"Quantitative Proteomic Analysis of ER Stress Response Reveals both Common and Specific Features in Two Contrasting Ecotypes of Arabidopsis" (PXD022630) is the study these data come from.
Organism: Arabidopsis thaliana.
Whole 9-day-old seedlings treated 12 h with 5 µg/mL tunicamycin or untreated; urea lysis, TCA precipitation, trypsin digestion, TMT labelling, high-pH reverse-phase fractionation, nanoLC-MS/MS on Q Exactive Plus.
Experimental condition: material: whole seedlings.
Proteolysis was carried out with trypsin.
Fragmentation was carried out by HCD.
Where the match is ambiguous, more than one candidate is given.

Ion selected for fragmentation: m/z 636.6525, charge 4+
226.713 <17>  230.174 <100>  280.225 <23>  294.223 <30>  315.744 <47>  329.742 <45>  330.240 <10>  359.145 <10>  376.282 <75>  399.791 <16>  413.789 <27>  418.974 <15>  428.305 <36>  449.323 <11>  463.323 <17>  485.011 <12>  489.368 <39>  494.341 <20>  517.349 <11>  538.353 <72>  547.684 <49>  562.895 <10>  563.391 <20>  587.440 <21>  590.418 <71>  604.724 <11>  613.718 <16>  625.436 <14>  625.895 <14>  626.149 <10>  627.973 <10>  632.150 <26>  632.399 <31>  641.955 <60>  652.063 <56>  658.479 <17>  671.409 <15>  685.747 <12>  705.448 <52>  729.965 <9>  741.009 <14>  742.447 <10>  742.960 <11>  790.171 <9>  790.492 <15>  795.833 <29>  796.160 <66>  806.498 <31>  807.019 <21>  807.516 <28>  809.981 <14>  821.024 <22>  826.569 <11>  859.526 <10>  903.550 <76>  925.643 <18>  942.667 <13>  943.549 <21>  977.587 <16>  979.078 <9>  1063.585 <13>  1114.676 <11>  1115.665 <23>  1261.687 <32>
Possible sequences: {"(+229.16)-K(+229.16)APAVK(+229.16)PTC(+57.02)PTDTLK(+229.16)": 0.99}
Mods: a TMT 6/10/11-plex tag on the N-terminus, a TMT 6/10/11-plex tag on K1, a TMT 6/10/11-plex tag on K6, carbamidomethylation on C9 and a TMT 6/10/11-plex tag on K15 | Formula: C103[13C]16H203N23[15N]4O30S | Calculated monoisotopic mass: 2542.5328 Da | Error: +18.9 ppm | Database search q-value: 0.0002 | Observed mass: 2542.581 Da | Order not shown by the fragments: P3-A4, P7-T8
Marked peaks:
| m/z | ion |
|---|---|
| 230.17 | cleaved tag |
| 294.22 | b1++ |
| 329.74 | b2++ |
| 330.24 | b2++ M+1 |
| 359.15 | int. PTC(+57.02) |
| 376.28 | y1 |
| 413.79 | b4++ |
| 428.31 | b6+++ |
| 463.32 | b5++ |
| 489.37 | y2 |
| 494.34 | b8+++ |
| 547.68 | b9+++ |
| 587.44 | b1 |
| 590.42 | y3 |
| 613.72 | b11+++ |
| 625.44 | int. PAVK(+229.16) |
| 632.15 | p-H2O++++ |
| 632.40 | p-NH3++++ |
| 641.96 | b6++ |
| 652.06 | b12+++ |
| 658.48 | b2 |
| 685.75 | b13+++ |
| 705.45 | y4 |
| 741.01 | b8++ |
| 806.50 | y5 |
| 809.98 | y10++ |
| 821.02 | b9++ |
| 826.57 | b4 |
| 903.55 | y6 |
| 925.64 | b5 |
| 977.59 | b12++ |
| 979.08 | y14++ |
| 1063.59 | y7 |
| 1261.69 | y9 |